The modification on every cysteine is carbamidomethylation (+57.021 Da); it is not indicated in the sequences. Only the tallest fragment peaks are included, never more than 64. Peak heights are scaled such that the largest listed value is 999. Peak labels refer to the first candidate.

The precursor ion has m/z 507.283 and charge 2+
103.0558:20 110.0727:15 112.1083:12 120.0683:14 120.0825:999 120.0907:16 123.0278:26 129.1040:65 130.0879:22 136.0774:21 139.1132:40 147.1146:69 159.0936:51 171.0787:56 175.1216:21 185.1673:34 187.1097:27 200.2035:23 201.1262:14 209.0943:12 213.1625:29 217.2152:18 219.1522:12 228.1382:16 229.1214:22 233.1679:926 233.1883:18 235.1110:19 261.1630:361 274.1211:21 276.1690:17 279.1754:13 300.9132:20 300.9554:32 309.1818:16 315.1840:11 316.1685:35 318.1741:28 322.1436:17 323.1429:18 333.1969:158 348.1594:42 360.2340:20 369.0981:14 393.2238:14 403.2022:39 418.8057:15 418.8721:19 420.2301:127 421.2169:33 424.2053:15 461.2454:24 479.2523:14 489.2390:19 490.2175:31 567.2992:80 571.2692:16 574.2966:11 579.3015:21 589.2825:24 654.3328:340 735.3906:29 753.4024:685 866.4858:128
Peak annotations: {"y1": 147.1146, "y2": 333.1969, "y3": 420.2301, "y4": 567.2992, "y5": 654.3328, "y6": 753.4024, "y7": 866.4858, "b2": 261.1630, "b3": 360.2340, "y1-H2O": 129.1040, "y1-NH3": 130.0879, "y2-H2O": 315.1840, "y2-NH3": 316.1685, "y3-NH3": 403.2022, "y6-H2O": 735.3906, "a2": 233.1679, "internal LV-CO": 185.1673, "internal VS": 187.1097, "internal LV": 213.1625, "internal SF": 235.1110, "internal SW": 274.1211, "internal SFS": 322.1436, "imm(F)": 120.0825, "imm(W)": 159.0936}
Hits:
1. FLVSFSWK [0.99]
Modified residues: none
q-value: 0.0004
From protein: Post-transcriptional regulator (RAK27_06365, A0AAW9K083)
Order not fixed by the main ion series: none

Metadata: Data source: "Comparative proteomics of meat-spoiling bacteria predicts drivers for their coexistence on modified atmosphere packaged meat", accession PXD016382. The protease used was trypsin. Run on Q Exactive HF-X, fragmented with HCD.